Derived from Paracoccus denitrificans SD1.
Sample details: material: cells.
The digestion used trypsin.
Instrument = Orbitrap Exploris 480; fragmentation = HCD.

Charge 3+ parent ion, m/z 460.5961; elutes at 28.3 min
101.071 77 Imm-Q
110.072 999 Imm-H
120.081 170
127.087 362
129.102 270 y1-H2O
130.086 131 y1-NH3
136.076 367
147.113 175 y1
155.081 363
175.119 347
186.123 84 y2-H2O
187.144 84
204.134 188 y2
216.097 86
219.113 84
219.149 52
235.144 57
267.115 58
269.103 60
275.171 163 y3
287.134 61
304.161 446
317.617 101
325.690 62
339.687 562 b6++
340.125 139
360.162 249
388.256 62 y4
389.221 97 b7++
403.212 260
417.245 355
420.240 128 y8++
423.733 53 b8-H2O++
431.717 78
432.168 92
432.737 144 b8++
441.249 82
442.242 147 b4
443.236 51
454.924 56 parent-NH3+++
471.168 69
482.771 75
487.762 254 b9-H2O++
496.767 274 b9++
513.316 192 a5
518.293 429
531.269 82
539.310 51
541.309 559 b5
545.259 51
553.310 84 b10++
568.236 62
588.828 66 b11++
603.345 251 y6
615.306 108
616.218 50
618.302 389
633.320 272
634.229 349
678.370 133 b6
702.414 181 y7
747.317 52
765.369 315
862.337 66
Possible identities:
* RDGLVHVSQIAGK | near certain
Mass error: -1.2 ppm
Matched intensity: 45%
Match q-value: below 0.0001
Protein's organism: Paracoccus denitrificans
Another precursor seems to contribute: YMHSDIDTIER/3 at m/z 460.55, with y1 175.119, y2 304.161, y3 417.245, b3 432.168, y4 518.293, y5 633.320, b5 634.229, b6 747.317, b7 862.337